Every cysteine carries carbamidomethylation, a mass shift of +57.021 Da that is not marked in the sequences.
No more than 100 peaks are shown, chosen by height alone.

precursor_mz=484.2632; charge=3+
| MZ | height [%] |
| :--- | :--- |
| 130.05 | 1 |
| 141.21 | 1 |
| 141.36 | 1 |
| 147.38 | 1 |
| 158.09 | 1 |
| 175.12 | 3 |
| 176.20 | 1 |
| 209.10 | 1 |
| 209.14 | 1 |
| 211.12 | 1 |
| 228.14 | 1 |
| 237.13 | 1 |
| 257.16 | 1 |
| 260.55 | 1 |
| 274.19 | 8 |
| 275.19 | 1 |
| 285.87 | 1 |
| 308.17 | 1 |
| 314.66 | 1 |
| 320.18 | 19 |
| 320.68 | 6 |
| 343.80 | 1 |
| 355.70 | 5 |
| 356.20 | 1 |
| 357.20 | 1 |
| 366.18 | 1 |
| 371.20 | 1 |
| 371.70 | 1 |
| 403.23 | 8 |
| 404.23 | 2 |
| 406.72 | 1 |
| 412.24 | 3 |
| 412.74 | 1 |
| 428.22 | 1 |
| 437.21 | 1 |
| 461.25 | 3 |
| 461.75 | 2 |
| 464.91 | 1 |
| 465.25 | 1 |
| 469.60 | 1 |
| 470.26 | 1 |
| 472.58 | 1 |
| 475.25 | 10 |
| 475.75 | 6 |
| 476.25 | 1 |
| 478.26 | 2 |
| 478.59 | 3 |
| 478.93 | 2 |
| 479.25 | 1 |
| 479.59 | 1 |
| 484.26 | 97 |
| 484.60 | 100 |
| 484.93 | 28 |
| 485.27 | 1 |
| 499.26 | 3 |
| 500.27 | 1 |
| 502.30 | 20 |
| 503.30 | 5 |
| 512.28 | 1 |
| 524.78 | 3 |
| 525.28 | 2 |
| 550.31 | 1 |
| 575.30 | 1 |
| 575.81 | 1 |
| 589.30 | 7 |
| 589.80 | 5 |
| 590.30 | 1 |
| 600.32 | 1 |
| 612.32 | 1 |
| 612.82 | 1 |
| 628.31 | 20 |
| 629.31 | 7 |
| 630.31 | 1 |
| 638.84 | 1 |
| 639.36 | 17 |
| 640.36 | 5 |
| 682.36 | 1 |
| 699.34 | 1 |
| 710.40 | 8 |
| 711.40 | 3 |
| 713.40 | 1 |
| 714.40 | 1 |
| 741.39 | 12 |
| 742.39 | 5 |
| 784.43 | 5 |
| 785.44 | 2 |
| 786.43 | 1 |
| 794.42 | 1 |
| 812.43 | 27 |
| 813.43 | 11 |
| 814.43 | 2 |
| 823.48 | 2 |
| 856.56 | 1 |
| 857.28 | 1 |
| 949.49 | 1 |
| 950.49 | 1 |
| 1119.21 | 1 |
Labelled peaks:
175.12 y1
274.19 y2
403.23 y3
502.30 y4
639.36 y5
320.18 y5^2
710.40 y6
355.70 y6^2
823.48 y7
412.24 y7^2
512.28 y9^2
612.32 y11^2
228.14 b2
428.22 b4
499.26 b5
628.31 b6
314.66 b6^2
741.39 b7
371.20 b7^2
812.43 b8
406.72 b8^2
949.49 b9
475.25 b9^2
524.78 b10^2
589.30 b11^2
638.84 b12^2
158.09 y1-17
257.16 y2-17
211.12 b2-17
794.42 b8-18
713.40 a7
784.43 a8
478.26 parent-18^3
478.59 parent-17^3
484.26 parent^3
209.10 AH internal
209.14 HV-28 internal
237.13 HV internal
308.17 AHV internal
366.18 HVE internal
437.21 AHVE internal
465.25 HVEV internal
275.19 y2 iso1
320.68 y5^2 iso1
356.20 y6^2 iso1
371.70 b7^2 iso1
404.23 y3 iso1
412.74 y7^2 iso1
475.75 b9^2 iso1
476.25 b9^2 iso2
478.93 parent-17^3 iso1
484.60 parent^3 iso1
484.93 parent^3 iso2
485.27 parent^3 iso3
500.27 b5 iso1
503.30 y4 iso1
525.28 b10^2 iso1
589.80 b11^2 iso1
629.31 b6 iso1
630.31 b6 iso2
640.36 y5 iso1
711.40 y6 iso1
714.40 a7 iso1
742.39 b7 iso1
785.44 a8 iso1
813.43 b8 iso1
814.43 b8 iso2
950.49 b9 iso1
Proposed sequence: AREAAELAHVEVR
ID confidence: 0.99
Species: Ferrimicrobium acidiphilum; Order not shown by the fragments: A1-R2, E3-A4

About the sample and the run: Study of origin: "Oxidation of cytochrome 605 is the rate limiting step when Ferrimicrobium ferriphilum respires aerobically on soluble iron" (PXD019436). The specimen is from Ferrimicrobium acidiphilum DSM 19497. Experimental condition: strain: DSM 19497; material: cells. Peptides were produced with trypsin as the protease. Acquisition details: instrument Orbitrap Fusion, fragmentation HCD.